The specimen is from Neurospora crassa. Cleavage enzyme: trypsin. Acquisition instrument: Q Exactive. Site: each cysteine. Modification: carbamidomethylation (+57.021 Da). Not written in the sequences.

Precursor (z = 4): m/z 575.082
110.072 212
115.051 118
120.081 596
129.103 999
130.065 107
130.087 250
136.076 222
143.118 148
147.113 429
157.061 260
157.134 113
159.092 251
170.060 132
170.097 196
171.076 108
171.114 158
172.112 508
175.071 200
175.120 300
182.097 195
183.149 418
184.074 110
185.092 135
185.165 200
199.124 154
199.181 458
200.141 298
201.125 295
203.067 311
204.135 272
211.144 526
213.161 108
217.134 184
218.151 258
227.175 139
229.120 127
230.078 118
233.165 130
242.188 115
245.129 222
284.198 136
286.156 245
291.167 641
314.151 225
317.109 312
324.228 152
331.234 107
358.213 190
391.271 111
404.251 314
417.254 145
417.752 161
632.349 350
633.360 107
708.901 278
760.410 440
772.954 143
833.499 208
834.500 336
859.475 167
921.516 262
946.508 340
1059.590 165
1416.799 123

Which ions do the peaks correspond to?
m/z 120.081: imm(F)
m/z 175.071: a2
m/z 175.120: y1
m/z 203.067: b2
m/z 317.109: b3
m/z 324.228: int(LPL)
m/z 358.213: int(PFL)
m/z 417.254: y3
m/z 632.349: y5
m/z 708.901: y12++
m/z 760.410: y6
m/z 772.954: y13++
m/z 859.475: y7
m/z 946.508: y8
m/z 1059.590: y9
m/z 1416.799: y12

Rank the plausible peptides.
SDNLPLIKPFLLSVQSQNKR
ID confidence: confident

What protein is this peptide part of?
Clathrin heavy chain (NCU02510, Q7SHV2), residues 1450 to 1469.

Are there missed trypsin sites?
1 altogether: after K19.